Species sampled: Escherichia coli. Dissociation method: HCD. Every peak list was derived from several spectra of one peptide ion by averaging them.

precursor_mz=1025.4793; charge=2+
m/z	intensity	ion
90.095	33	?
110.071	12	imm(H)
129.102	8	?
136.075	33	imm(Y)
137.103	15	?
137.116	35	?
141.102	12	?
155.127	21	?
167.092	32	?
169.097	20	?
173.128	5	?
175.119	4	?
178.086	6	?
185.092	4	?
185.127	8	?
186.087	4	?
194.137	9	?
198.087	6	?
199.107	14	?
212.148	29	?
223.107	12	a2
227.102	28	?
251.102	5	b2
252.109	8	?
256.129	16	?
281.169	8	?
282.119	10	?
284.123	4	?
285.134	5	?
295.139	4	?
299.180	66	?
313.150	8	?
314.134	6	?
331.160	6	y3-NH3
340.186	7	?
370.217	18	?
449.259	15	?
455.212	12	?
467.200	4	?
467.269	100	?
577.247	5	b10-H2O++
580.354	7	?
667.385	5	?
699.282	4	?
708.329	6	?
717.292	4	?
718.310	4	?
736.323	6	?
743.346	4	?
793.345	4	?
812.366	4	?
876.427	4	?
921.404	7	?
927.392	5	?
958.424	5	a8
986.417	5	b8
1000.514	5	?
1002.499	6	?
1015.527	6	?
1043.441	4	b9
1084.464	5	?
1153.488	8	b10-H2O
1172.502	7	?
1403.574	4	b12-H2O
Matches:
  YSPELDSH(cam)GQYSLPASGK(cam) (very low)
  YSPE(cam)LDSH(cam)GQYSLPASGK (very low)
  YSPE(cam)LDSHGQYSLPASGK(cam) (very low)
  YSPELD(cam)SH(cam)GQYSLPASGK (very low)